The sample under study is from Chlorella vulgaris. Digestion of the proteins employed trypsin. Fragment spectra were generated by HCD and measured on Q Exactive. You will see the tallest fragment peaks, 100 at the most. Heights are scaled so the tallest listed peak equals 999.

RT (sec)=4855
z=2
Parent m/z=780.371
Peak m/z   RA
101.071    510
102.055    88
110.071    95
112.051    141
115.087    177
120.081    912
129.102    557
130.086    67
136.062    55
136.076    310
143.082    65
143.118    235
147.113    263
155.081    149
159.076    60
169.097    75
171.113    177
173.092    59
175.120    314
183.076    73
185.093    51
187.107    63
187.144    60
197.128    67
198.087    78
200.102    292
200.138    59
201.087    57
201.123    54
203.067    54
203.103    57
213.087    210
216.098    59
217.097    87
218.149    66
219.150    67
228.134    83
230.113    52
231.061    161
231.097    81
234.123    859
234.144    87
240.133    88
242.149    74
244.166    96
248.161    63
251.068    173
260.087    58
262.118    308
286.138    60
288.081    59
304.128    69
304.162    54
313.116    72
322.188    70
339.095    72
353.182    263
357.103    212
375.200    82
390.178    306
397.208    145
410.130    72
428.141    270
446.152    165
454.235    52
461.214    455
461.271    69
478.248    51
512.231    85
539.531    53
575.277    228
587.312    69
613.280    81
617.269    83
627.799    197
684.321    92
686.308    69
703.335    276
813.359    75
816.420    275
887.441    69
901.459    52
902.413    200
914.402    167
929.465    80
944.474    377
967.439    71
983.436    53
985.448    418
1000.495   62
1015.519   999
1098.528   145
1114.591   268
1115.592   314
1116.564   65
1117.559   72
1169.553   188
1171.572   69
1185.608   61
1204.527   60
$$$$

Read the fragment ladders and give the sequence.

Converting the precursor at m/z 780.371 (2+) to neutral mass gives 1558.727 Da.

The y series goes from the C-terminus, and its starting value is water plus a proton (19.018):
y1 175.120: +156.102 = R
y2 304.162: +129.042 = E
y3 375.200: +71.038 = A
y5 575.277: +200.077 = possibly A + E (order not shown)
y6 703.335: +128.058 = Q
y7 816.420: +113.085 = L/I
y8 944.474: +128.054 = Q
y9 1015.519: +71.045 = A
y10 1114.591: +99.072 = V
y11 1185.608: +71.017 = A
Last y ion to whole peptide (MH+): 374.13 = an unassigned stretch

b series, read from the N-terminus, starting from a proton (1.007):
b2 231.061: +230.054 = a gap consistent with D + D
b3 288.081: +57.020 = G
b5 446.152: +158.071 = possibly A + S, or G + T (order not shown)
b(n) 985.448: +539.296 = an unassigned stretch

The complement of y 1185.608 lies 87.05 from b 288.081: S

Reading, N- to C-terminus: [gap 230.054]GSAVAQLQ[gap 200.077]AER (unresolved stretches are given as masses). L is written for L/I.

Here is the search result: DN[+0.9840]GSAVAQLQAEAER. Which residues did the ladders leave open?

230.054 = DN[+0.9840] (calculated 230.054)
200.077 = AE (calculated 200.080)
The peptide's calculated mass is 1558.722 Da.

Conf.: 98%
Labelled peaks:
| m/z | ion |
|---|---|
| 101.071 | imm. Q |
| 102.055 | imm. E |
| 175.120 | y1 |
| 198.087 | internal GSA-H2O |
| 203.067 | a2 |
| 216.098 | internal GSA |
| 231.061 | b2 |
| 242.149 | internal AVA |
| 260.087 | a3 |
| 288.081 | b3 |
| 304.162 | y2 |
| 357.103 | b4-H2O |
| 375.200 | y3 |
| 428.141 | b5-H2O |
| 446.152 | b5 |
| 575.277 | y5 |
| 686.308 | y6-NH3 |
| 703.335 | y6 |
| 816.420 | y7 |
| 944.474 | y8 |
| 967.439 | b10-H2O |
| 985.448 | b10 |
| 1015.519 | y9 |
| 1114.591 | y10 |
| 1115.592 | y10 13C |
| 1185.608 | y11 |